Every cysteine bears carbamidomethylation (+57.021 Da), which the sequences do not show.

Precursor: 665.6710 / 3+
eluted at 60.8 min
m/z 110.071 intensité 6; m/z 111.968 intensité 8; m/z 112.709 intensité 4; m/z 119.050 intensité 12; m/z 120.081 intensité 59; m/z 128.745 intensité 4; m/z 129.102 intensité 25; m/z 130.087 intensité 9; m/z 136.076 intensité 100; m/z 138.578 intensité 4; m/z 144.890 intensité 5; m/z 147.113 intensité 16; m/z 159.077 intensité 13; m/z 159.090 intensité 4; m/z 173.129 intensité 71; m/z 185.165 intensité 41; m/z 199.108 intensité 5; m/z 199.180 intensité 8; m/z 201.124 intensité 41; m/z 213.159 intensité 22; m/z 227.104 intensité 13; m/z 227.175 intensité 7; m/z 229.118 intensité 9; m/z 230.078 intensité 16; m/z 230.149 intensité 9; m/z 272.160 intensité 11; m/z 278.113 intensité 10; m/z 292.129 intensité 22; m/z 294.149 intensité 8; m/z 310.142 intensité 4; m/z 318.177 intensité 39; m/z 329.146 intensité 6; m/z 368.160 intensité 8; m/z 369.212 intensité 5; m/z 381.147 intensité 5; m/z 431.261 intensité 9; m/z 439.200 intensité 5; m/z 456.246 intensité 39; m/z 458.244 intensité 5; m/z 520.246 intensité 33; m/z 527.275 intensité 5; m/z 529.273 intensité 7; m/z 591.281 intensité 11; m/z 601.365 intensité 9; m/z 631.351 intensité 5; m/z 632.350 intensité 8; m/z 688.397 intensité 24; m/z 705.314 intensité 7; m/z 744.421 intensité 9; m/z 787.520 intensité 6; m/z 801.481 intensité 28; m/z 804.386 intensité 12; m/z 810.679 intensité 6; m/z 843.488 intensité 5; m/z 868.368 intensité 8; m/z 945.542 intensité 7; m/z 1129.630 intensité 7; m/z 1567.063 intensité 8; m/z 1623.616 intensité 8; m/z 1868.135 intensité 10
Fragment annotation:
147.113: y1 +K
294.149: y2 +M[Oxidation]
520.246: y4 +PE
591.281: y5 +A
213.159: b2 +IV
129.102: y1-18
130.087: y1-17
230.149: y2-64
456.246: y4-64
804.386: y7-64
185.165: a2
292.129: YGA internal
368.160: FYG internal
439.200: FYGA internal
120.081: imm. F
136.076: imm. Y
Match: IVFYGAYITVYNAPEM[Oxidation]K
Confidence: 90%
Close rivals: none in contention
Modified residues: oxidation on M16; Formula: C95H139N19O26S; Theoretical neutral mass: 1993.9859 Da; Error: +2.6 ppm; Observed mass: 1993.991 Da
Looks chimeric with: SIDNVLSGIIGGGK (2+), giving b2 201.124, y4 318.177, y5 431.261, y7 601.365, y8 688.397, y9 801.481

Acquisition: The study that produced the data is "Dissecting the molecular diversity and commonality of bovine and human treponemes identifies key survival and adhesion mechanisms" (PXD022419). Recorded for this sample: organism: Treponema pedis; material: cell pellet. Digest: trypsin. The measurements were made on Q Exactive.